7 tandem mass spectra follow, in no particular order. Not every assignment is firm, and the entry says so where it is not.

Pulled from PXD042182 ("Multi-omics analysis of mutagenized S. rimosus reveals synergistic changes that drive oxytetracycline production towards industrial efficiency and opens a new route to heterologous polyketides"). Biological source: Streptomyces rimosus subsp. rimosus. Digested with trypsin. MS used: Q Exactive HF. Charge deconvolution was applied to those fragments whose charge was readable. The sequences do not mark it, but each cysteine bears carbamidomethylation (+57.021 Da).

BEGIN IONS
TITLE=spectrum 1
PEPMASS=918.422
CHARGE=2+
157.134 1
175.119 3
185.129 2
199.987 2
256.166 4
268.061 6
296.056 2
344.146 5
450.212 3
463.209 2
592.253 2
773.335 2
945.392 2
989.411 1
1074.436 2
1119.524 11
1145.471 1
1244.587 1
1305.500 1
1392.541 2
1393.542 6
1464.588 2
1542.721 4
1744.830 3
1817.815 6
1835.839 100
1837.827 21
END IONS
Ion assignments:
1835.839  p
1119.524  y8
256.166  b3
175.119  y1
185.129  b2
1464.588  y11-17
463.209  y3
592.253  y4
157.134  a2
989.411  y7-17
1244.587  b11
Proposed peptide: ALAVSCDIREEEQCR
Confidence: fairly confident
Close rivals: none in contention
Backbone bonds with an ion: 6 of 14
Precursor neutral mass: 1834.829 Da

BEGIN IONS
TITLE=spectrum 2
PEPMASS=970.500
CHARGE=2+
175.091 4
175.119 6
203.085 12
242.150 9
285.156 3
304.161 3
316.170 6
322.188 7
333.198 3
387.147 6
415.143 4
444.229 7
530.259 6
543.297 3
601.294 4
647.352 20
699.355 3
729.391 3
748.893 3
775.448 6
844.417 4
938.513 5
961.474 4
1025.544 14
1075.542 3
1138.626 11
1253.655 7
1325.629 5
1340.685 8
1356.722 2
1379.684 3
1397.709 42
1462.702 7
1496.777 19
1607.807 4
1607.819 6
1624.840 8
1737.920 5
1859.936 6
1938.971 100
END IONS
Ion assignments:
1397.709  y12
647.352  y5
1496.777  y13
1025.544  y8
203.085  b2
1138.626  y9
242.150  internal IQ
1340.685  y11
1624.840  y14
1253.655  y10
444.229  b4
322.188  y2
175.119  y1
316.170  b3
775.448  y6
938.513  y7
1737.920  y15
1607.807  y14-17
175.091  a2
699.355  y12^2
285.156  internal QVG
543.297  b5
748.893  y13^2
Proposed peptide: AMIQVGSDISYKPVEFR
Confidence: confident
Close rivals: none in contention
Backbone bonds with an ion: 13 of 16
Precursor neutral mass: 1938.985 Da

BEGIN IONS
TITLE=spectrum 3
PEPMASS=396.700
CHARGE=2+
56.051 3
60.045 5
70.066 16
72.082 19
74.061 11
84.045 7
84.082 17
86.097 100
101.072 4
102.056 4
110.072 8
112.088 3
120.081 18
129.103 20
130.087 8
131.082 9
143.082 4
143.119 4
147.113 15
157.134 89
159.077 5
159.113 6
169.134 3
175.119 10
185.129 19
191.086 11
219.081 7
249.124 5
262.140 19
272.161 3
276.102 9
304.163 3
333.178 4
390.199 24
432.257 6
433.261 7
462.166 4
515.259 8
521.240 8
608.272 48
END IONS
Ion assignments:
86.097  imm(L/I)
157.134  a2
608.272  y6
390.199  y4
129.103  y1-18
262.140  y2
185.129  b2
84.082  imm(K-17)
147.113  y1
191.086  internal SM-28
276.102  internal SMG
130.087  y1-17
521.240  y5
219.081  internal SM
60.045  imm(S)
333.178  y3
272.161  b3
Proposed peptide: ALSMGADK
Confidence: confident
Close rivals: none in contention
Backbone bonds with an ion: 6 of 7
Precursor neutral mass: 791.385 Da

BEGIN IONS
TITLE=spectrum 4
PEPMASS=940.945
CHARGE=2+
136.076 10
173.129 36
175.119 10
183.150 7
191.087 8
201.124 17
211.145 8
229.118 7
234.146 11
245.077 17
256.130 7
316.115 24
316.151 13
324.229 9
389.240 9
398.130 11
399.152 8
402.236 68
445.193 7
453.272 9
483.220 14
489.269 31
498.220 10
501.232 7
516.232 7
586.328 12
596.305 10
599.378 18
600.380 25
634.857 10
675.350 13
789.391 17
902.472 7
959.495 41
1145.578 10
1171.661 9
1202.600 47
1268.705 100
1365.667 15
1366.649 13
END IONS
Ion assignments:
402.236  y4
1202.600  y11
959.495  y9
173.129  a2
489.269  y5
316.115  internal DEA
245.077  internal DE
201.124  b2
789.391  y7
1365.667  y12
675.350  y6
316.151  b3
234.146  y2
498.220  b5-18
1145.578  y10
136.076  imm(Y)
902.472  y8
445.193  b4
516.232  b5
256.130  internal SPA
Proposed peptide: TVDEAYGWGLNWSPASK
Confidence: confident
Close rivals: none in contention
Backbone bonds with an ion: 13 of 16
Precursor neutral mass: 1879.875 Da

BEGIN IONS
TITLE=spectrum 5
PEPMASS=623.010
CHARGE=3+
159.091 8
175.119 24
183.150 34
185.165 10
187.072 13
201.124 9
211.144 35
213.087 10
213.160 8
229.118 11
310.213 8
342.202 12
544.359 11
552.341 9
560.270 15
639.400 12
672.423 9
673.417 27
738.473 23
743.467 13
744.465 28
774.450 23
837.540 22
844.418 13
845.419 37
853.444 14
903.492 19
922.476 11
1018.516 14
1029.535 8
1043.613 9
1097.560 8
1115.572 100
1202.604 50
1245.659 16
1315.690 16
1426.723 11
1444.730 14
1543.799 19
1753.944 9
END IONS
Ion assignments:
1115.572  y9
1202.604  y10
211.144  b2
183.150  a2
175.119  y1
774.450  y6
903.492  y7
1543.799  y13
1315.690  y11
1018.516  y8
1444.730  y12
342.202  internal LVE
229.118  internal VE
1426.723  y12-18
544.359  y4
185.165  internal LV-28
213.087  internal PD
201.124  internal LS
1753.944  y15
552.341  b5
1097.560  y9-18
213.160  internal LV
310.213  internal PLV
Proposed peptide: LPLVELSPDETEQLKR
Confidence: confident
Close rivals: none in contention
Backbone bonds with an ion: 12 of 15
Precursor neutral mass: 1866.008 Da

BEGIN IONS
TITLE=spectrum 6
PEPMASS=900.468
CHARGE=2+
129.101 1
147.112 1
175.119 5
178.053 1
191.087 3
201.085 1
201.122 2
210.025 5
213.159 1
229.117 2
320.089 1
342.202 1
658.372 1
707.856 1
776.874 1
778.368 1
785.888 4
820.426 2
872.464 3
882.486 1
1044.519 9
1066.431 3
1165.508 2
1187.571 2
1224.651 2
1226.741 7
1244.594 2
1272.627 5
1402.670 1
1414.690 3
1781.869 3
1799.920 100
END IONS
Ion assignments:
1799.920  p
1044.519  y10
1272.627  y12
175.119  y1
785.888  y15-17^2
872.464  y8
213.159  b2
Proposed peptide: VLVTDLDGDRAEQAAAR
Confidence: fairly confident
Close rivals: none in contention
Backbone bonds with an ion: 5 of 16
Precursor neutral mass: 1798.921 Da

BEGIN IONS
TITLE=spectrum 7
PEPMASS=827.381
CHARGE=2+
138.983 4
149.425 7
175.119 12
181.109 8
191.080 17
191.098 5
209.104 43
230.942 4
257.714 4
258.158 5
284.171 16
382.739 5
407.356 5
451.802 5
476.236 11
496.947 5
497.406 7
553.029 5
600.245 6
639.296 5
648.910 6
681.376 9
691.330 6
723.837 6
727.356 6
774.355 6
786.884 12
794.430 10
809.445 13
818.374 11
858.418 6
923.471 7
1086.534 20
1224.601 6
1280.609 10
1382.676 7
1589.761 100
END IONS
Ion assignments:
209.104  b2
1086.534  y10-64
175.119  y1
818.374  p-18^2
794.430  y8-64
1280.609  y12-64
181.109  a2
923.471  y9-64
858.418  y8
258.158  y2-64
Proposed peptide: HATGHYEATGHAVM[Oxidation]R
Confidence: tentative
Close rivals: none in contention
Precursor neutral mass: 1652.747 Da